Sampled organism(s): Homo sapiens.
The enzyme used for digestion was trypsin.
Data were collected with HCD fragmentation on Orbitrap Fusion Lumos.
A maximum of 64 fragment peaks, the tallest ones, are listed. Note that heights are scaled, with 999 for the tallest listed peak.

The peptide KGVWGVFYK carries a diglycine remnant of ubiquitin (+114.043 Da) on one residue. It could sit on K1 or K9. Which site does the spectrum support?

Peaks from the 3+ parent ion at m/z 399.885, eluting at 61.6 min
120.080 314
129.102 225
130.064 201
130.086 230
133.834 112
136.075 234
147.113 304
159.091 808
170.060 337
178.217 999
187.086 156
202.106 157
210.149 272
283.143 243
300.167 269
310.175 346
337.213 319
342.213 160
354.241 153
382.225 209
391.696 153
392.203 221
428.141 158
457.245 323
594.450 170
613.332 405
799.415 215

Site: K1. Peptide: K[GG]GVWGVFYK. K1 fits y2 at 310.175, y3 at 457.245 and y5 at 613.332; the alternative, K9, fails to.

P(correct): 99%
Assigned peaks:
120.08  imm(F)
129.10  y1-H2O
130.09  y1-NH3
136.08  imm(Y)
147.11  y1
159.09  imm(W)
283.14  b2-NH3
300.17  b2
310.18  y2
391.70  y6-NH3²⁺
457.25  y3
613.33  y5
799.42  y6